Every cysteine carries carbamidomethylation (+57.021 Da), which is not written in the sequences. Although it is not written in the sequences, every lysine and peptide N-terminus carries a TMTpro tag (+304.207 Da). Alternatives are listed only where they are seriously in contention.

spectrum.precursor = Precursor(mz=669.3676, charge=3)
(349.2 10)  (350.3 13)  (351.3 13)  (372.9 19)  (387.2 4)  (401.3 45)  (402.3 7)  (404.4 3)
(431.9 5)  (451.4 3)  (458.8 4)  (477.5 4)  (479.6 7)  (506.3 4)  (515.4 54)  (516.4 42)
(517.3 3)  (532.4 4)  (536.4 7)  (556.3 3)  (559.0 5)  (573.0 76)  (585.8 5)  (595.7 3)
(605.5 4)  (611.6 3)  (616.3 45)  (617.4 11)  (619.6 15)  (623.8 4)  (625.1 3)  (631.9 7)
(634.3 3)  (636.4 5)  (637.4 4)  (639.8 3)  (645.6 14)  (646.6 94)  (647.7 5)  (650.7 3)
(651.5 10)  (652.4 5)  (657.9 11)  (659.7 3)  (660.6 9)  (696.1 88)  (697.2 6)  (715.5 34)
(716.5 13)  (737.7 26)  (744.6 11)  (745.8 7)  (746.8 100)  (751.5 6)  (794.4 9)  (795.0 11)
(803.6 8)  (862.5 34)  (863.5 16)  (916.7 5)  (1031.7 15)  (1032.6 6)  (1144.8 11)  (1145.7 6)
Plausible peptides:
#1 VQIVGDDLFVTNPER: fair
#2 VQLVGDDLFVTNPER: speculative
Neutral mass: 2005.081 Da
Peak annotations, taking the likeliest candidate: 746.8 b11++; 646.6 b9++; 696.1 b10++; 573.0 b8++; 515.4 y4; 401.3 y3; 616.3 y5; 715.5 y6; 862.5 y7; 737.7 b11-H2O++ or y13++; 372.9 b4++; 863.5 y7 isotope; 1031.7 b7; 645.6 b3; 716.5 y6 isotope; 617.4 y5 isotope; 744.6 b4; 1144.8 b8; 803.6 b12++; 402.3 y3 isotope; 631.9 y11++; 1145.7 b8 isotope; 1032.6 b7 isotope; 431.9 y7++; 532.4 b2; 404.4 b1

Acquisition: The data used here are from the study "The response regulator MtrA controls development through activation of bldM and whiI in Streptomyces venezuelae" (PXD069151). Organism(s): Streptomyces venezuelae. Sample details: strain: NRRL B-65442; material: mycelium from agar colonies; time: 5 days; mixed channels: wild type and mtrA deletion, each on MYM agar and R2YE agar; genome: NZ_CP018074.1. The proteins underwent trypsin digestion. Fragmentation: CID; instrument: Orbitrap Eclipse. The fragment scans are low resolution (about ±0.5 m/z).